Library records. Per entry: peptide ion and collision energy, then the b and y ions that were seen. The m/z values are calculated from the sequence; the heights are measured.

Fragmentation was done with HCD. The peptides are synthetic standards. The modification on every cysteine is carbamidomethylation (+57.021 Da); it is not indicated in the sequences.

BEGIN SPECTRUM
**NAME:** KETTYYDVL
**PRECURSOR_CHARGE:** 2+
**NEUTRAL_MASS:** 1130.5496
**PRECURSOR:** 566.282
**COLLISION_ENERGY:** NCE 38
ProductMz,Int.,Annotation
132.102,100,y1
231.170,21,y2
258.145,25,b2
359.193,21,b3
460.240,20,b4
623.304,59,b5
786.367,16,b6
901.394,80,b7
1000.462,3,b8
END SPECTRUM

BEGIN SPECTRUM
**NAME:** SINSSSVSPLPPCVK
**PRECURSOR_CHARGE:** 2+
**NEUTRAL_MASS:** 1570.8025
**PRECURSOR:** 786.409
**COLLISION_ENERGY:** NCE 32
ProductMz,Int.,Annotation
147.113,3,y1
201.123,12,b2
246.181,1,y2
315.166,7,b3
402.198,4,b4
406.212,3,y3
503.265,10,y4
576.262,1,b6
600.317,100,y5
713.401,4,y6
810.454,24,y7
897.486,34,y8
996.555,9,y9
1083.587,13,y10
1170.619,9,y11
1257.651,6,y12
1371.694,5,y13
END SPECTRUM

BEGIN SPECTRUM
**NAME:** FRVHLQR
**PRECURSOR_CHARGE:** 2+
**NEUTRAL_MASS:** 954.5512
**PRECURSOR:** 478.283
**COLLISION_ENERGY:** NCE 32
ProductMz,Int.,Annotation
175.119,100,y1
270.656,5,b4++
277.164,16,y4++
303.178,16,y2
304.177,16,b2
326.698,8,y5++
327.198,18,b5++
391.227,7,b6++
404.749,6,y6++
416.262,23,y3
540.304,34,b4
553.320,44,y4
652.389,63,y5
653.388,54,b5
781.447,35,b6
END SPECTRUM

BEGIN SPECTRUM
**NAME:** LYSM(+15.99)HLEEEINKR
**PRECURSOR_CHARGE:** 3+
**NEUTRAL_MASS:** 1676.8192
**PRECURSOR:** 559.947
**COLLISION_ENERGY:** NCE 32
ProductMz,Int.,Annotation
175.119,29,y1
209.132,1,y3++
265.674,5,y4++
277.155,18,b2
303.214,6,y2
324.644,1,b5++
330.195,4,y5++
364.187,3,b3
394.717,4,y6++
417.257,20,y3
445.707,1,b7++
459.238,3,y7++
515.780,7,y8++
530.341,20,y4
584.309,75,y9++
631.292,1,b10++
648.281,6,b5
657.827,12,y10++
659.383,20,y5
701.343,100,y11++
782.875,68,y12++
788.426,28,y6
890.408,2,b7
917.469,50,y7
1019.450,2,b8
1030.553,29,y8
1148.493,3,b9
1167.612,9,y9
END SPECTRUM

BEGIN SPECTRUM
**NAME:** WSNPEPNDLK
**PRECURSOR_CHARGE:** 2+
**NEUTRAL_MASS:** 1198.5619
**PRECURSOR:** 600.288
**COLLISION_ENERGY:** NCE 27
ProductMz,Int.,Annotation
147.113,5,y1
260.197,14,y2
274.119,20,b2
375.224,2,y3
388.162,10,b3
406.711,20,y7++
463.733,15,y8++
489.267,1,y4
586.320,45,y5
614.257,3,b5
715.362,6,y6
812.415,100,y7
926.458,34,y8
940.380,2,b8
1013.490,29,y9
1053.464,1,b9
END SPECTRUM

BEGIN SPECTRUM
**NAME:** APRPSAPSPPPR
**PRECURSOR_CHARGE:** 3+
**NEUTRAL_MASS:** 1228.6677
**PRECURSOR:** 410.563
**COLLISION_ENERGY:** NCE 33
ProductMz,Int.,Annotation
169.097,3,b2
175.119,19,y1
185.116,4,y3++
211.629,1,b4++
233.642,42,y4++
255.145,6,b5++
272.172,12,y2
290.664,1,b6++
325.198,9,b3
325.685,5,y6++
339.190,4,b7++
369.224,51,y3
466.277,89,y4
509.283,23,b5
553.309,40,y5
579.823,4,y11++
580.320,100,b6
650.362,9,y6
764.405,10,b8
905.484,1,y9
END SPECTRUM

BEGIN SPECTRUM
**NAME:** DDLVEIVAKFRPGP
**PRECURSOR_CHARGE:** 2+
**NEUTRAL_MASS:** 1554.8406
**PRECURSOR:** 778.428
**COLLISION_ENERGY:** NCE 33
ProductMz,Int.,Annotation
116.071,4,y1
173.092,3,y2
231.061,25,b2
270.145,21,y3
344.145,79,b3
426.246,13,y4
436.261,6,y8++
443.214,34,b4
492.803,12,y9++
557.324,21,y10++
572.256,52,b5
573.314,36,y5
606.859,16,y11++
643.859,6,b11++
663.401,16,y12++
685.340,24,b6
701.409,39,y6
720.914,9,y13++
772.446,92,y7
784.409,8,b7
855.446,4,b8
871.515,100,y8
984.599,58,y9
1113.641,99,y10
1130.609,3,b10
1212.710,18,y11
1286.710,9,b11
END SPECTRUM